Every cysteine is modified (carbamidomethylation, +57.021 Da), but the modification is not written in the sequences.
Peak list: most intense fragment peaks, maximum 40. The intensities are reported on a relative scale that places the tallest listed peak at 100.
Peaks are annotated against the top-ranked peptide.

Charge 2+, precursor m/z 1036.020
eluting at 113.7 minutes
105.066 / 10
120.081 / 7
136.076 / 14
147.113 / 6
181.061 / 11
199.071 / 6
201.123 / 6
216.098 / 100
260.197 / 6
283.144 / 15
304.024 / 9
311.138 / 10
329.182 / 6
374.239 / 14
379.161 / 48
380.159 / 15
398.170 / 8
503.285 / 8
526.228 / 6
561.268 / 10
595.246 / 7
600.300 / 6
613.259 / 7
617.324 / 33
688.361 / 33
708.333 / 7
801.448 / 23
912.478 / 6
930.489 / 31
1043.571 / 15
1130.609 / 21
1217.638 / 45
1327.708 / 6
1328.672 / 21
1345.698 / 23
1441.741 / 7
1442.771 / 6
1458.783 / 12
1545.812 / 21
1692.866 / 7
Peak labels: y1 (147.113); y2 (260.197); y3 (374.239); y4 (503.285); y5 (617.324); y6 (688.361); y7 (801.448); y8 (930.489); y9 (1043.571); y10 (1130.609); y11 (1217.638); y12 (1345.698); y13 (1458.783); y14 (1545.812); y15 (1692.866); b2 (216.098); b3 (379.161); b4 (526.228); b5 (613.259); y5-NH3 (600.300); y8-H2O (912.478); y12-NH3 (1328.672); y13-NH3 (1441.741); b2-NH3 (199.071); b5-H2O (595.246); b6-H2O (708.333); int SL (201.123); int YF-CO (283.144); int YF (311.138); int SLQ (329.182); int YFS-H2O (380.159); int YFS (398.170); Imm-F (120.081); Imm-Y (136.076)
Interpretation: SQYFSLQSSIELANENLK
Posterior probability: 99%
Next best: n/a
Molecular formula: C91H143N23O32
Bonds covered: 16 of 17
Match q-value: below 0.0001
Protein match: Outer membrane efflux protein (HCBAA847_2115, A0AAI8MKR4)
Neutral mass: 2070.025 Da

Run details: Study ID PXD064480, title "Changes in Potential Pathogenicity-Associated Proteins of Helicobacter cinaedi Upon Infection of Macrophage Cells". The sample is from Helicobacter cinaedi CCUG 18818 = ATCC BAA-847. The sample: strain: ATCC BAA-847. The protease here was trypsin. Note that the instrument was Q Exactive HF.